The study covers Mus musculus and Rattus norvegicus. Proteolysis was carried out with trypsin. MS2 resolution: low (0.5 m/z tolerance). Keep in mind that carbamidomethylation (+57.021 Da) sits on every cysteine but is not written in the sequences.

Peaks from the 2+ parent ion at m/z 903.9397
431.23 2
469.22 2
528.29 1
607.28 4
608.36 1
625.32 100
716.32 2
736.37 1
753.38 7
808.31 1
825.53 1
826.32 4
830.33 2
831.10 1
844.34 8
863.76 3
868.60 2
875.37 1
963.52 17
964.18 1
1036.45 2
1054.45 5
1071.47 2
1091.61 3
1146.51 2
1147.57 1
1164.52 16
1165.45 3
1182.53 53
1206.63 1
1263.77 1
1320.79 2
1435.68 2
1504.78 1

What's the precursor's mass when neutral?
In daltons, 1805.865, from (m/z − 1.00728) × 2.

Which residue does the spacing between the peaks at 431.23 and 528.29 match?
Gap: 97.06 | Match: proline (P) | Residue mass: 97.05

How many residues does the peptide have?
20 residues in total.

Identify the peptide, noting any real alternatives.
SAAAADGGDQPLQPPGAAGR
Est. probability: 0.99

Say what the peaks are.
  431.23 y_5
  469.22 b_6-H2O
  528.29 y_6
  607.28 y_7-H2O
  625.32 y_7
  716.32 b_9
  753.38 y_8
  826.32 b_10-H2O
  844.34 b_10
  963.52 y_10
  1036.45 b_12-H2O
  1054.45 b_12
  1091.61 y_11
  1164.52 b_13-H2O
  1182.53 b_13
  1320.79 y_14
  1504.78 b_17

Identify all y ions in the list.
y5, y6, y7, y8, y10, y11 and y14.

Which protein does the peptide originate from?
XK-related protein 6 (Xkr6, E9Q6C8, Mus musculus), residues 83 to 102.

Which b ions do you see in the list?
b9, b10, b12, b13 and b17.